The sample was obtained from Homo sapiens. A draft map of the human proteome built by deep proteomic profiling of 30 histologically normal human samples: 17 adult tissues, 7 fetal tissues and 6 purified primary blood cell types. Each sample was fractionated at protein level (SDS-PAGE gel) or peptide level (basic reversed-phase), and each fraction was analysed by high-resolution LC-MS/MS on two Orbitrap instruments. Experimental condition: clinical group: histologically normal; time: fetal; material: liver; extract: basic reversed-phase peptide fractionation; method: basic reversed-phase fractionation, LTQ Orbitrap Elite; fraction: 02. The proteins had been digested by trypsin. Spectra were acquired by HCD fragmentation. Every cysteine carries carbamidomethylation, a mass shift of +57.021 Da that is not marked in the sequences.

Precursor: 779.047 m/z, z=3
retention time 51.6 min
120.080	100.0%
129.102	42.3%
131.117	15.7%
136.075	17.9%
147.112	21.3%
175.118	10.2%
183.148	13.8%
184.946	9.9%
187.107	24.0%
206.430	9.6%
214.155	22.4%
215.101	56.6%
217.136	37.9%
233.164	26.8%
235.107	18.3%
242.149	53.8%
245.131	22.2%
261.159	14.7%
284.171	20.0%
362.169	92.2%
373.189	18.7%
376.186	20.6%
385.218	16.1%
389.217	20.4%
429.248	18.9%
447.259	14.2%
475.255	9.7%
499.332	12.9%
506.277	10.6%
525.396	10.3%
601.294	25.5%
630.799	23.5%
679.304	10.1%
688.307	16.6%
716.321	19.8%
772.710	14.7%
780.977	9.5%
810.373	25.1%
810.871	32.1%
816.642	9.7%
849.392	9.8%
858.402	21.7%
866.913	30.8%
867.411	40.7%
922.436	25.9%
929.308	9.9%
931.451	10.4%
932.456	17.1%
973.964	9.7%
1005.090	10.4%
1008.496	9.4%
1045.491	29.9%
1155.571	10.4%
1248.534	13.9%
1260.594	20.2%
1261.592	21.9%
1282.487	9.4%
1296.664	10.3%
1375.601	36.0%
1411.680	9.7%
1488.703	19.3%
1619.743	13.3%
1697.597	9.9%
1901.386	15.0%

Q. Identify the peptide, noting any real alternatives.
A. VDFLQLMIDSQNSKDSETHK, confident

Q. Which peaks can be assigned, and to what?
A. imm. F at 120.080, y1-18 at 129.102, y1 at 147.112, a2 at 187.107, int(LQ-28) at 214.155, b2 at 215.101, int(LM-28) at 217.136, int(FL-28) at 233.164, int(LQ) at 242.149, int(LM) at 245.131, int(FL) at 261.159, y2 at 284.171, b3 at 362.169, int(QLM) at 373.189, int(DFL) at 376.186, y3 at 385.218, int(FLQ) at 389.217, a4 at 447.259, b4 at 475.255, y5 at 601.294, y11^2 at 630.799, y12-18^2 at 679.304, y12^2 at 688.307, y6 at 716.321, y14^2 at 810.373, y14^2 iso1 at 810.871, y15-17^2 at 858.402, y15^2 at 866.913, y15^2 iso1 at 867.411, y16-17^2 at 922.436, y8 at 931.451, y9 at 1045.491, y11 at 1260.594, y11 iso1 at 1261.592, y12 at 1375.601, y13 at 1488.703, y14 at 1619.743